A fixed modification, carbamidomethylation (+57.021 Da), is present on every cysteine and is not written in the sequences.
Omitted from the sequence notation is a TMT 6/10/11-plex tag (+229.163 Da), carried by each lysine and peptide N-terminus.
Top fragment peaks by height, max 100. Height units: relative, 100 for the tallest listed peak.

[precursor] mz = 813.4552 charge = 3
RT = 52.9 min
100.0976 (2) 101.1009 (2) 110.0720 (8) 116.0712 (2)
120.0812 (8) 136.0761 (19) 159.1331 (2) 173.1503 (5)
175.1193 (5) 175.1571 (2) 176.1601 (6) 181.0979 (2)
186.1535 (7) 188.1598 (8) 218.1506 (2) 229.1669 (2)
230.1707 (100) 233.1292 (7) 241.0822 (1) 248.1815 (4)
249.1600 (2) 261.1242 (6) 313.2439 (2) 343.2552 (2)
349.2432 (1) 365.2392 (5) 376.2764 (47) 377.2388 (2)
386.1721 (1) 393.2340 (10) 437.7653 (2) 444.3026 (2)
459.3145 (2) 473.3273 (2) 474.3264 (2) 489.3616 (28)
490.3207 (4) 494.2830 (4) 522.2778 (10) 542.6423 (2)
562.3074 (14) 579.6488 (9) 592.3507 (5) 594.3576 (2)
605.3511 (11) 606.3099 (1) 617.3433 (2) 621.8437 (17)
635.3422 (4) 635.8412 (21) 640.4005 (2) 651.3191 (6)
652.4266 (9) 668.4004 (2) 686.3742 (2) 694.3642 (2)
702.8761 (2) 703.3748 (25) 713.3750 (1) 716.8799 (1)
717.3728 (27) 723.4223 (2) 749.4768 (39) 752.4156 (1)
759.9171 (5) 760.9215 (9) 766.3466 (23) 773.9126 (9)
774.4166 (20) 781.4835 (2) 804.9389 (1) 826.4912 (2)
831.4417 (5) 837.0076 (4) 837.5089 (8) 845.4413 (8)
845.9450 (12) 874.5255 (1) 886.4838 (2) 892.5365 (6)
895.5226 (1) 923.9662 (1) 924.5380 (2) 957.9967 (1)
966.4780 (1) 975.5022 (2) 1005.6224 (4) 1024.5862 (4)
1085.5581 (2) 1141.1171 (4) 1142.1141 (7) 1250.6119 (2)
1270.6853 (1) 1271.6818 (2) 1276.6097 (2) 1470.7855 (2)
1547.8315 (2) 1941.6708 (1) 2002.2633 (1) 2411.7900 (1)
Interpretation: YEEDKFYLE[Methyl]PYLK (prob. 90%)
Elemental formula: C109[13C]12H179N18[15N]3O31
Calculated mass: 2437.3390 Da
Precursor error: +2.0 ppm
Backbone bonds with an ion: 12 of 12
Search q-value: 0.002
Precursor neutral mass: 2437.344 Da
Residues whose order the peaks leave open: none
Annotated peaks: 376.2764 y1; 489.3616 y2; 652.4266 y3; 749.4768 y4; 892.5365 y5; 1005.6224 y6; 837.0076 y9^2+; 393.2340 b1; 522.2778 b2; 651.3191 b3; 766.3466 b4; 562.3074 b5^2+; 1270.6853 b6; 635.8412 b6^2+; 717.3728 b7^2+; 773.9126 b8^2+; 845.4413 b9^2+; 975.5022 b11^2+; 874.5255 y5-18; 437.7653 y5-18^2+; 365.2392 a1; 494.2830 a2; 233.1292 internal PY-28; 261.1242 internal PY; 668.4004 internal KFY; 781.4835 internal KFYL; 120.0812 immonium F; 136.0761 immonium Y; 230.1707 cleaved tag; 837.5089 y9^2+ iso1; 845.9450 b9^2+ iso1; 1271.6818 b6 iso1

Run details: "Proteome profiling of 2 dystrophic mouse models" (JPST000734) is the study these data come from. Organism(s): Mus musculus. Protein digestion was performed with trypsin. Spectra from Q Exactive, fragmentation method HCD.